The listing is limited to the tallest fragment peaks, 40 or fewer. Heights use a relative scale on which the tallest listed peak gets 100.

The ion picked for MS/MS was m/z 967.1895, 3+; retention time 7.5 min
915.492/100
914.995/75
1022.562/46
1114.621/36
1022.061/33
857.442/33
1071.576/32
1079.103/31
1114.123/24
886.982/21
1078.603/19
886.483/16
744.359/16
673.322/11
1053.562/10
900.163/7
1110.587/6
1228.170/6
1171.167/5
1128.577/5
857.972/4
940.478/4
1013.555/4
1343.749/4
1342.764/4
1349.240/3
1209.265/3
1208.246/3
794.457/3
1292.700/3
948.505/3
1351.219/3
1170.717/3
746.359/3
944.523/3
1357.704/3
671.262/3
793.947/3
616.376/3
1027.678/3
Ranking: {"AMLEDIAILTGGQMIAEDLGLKLENLK": "90%"}
Mods: none; Elemental formula: C127H219N31O41S2; Mass error: +0.7 ppm; Bonds covered: 11 of 26; Observed mass: 2898.547 Da; Residues the ladder does not order: A1-M2, D5-I6, L9-T10, M14-I15, A16-K27
Peak identities:
  915.492 y17++ isotope
  914.995 y17++
  1022.562 y19++ isotope
  1114.621 y21++ isotope
  1022.061 y19++
  857.442 b8+
  1071.576 b10+
  1079.103 y20++ isotope
  1114.123 y21++
  886.982 y16++ isotope
  1078.603 y20++
  886.483 y16++
  744.359 b7+
  673.322 b6+
  1053.562 b10-H2O+
  1110.587 b11-H2O+
  1228.170 y23++
  857.972 y15++
  1013.555 y19-NH3++
  1342.764 y12+
  1349.240 y25++
  1292.700 y24++
  793.947 y14++

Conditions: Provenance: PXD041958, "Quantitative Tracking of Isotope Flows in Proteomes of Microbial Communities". Sample conditions: organism: acid mine drainage microbial community; material: biofilm; time: time point 0; setting: laboratory bioreactor, 40 °C, aerobic. Enzyme used for proteolysis: trypsin. The spectra come from LTQ Orbitrap Velos, and fragmentation was by CID.